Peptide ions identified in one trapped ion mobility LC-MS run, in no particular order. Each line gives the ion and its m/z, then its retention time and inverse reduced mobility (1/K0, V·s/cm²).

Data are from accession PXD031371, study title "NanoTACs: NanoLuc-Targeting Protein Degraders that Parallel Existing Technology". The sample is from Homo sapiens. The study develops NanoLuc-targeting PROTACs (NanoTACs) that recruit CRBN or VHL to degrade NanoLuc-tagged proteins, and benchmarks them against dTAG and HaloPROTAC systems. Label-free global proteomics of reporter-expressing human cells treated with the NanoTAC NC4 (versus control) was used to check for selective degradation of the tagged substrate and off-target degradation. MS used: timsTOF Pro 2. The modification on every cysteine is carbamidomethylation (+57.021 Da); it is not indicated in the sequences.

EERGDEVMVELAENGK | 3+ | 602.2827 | 66.9 min | 0.869
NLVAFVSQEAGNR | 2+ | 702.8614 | 79.2 min | 0.993
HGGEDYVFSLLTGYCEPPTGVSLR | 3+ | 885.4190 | 105.3 min | 0.955
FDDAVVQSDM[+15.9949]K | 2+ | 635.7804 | 45.9 min | 0.902
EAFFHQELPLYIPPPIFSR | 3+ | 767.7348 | 107.8 min | 0.867
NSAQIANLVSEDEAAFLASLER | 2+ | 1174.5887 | 113.9 min | 1.248
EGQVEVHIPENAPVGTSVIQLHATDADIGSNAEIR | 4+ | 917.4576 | 90.8 min | 1.111
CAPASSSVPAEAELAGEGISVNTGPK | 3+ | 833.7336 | 82.8 min | 1.053
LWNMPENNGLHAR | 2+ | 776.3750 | 61.0 min | 1.027
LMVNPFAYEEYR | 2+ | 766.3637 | 93.4 min | 1.014
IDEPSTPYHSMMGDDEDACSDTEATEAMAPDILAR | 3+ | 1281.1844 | 94.2 min | 1.122
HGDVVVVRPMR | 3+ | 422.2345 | 38.2 min | 0.788
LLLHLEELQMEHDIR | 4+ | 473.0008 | 86.7 min | 0.798
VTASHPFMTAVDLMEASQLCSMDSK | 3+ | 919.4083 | 101.0 min | 1.001
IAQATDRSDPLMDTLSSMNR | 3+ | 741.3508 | 84.1 min | 0.881
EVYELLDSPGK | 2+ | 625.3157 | 69.1 min | 0.915
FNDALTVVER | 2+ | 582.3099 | 65.6 min | 0.875
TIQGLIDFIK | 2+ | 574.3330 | 98.3 min | 0.890
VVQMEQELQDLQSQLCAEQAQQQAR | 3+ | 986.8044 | 100.9 min | 1.019
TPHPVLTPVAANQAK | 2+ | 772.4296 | 45.5 min | 0.997
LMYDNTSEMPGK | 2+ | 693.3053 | 55.8 min | 0.952
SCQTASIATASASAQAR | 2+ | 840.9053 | 44.7 min | 1.027
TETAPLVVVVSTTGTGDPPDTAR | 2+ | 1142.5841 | 86.4 min | 1.239
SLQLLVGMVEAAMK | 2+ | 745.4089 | 113.8 min | 0.982
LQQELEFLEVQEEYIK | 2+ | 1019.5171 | 100.6 min | 1.145
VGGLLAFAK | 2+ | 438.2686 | 72.9 min | 0.770
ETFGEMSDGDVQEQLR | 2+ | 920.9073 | 73.9 min | 1.076
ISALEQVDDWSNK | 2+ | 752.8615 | 77.8 min | 0.989
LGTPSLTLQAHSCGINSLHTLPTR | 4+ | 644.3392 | 77.2 min | 0.930
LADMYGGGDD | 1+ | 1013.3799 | 55.4 min | 1.394
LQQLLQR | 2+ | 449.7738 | 44.7 min | 0.788
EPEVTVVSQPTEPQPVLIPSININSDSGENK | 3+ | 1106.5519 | 98.6 min | 1.077
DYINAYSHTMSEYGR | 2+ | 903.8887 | 70.8 min | 1.082
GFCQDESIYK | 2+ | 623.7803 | 52.6 min | 0.909
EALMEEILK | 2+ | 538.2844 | 86.0 min | 0.846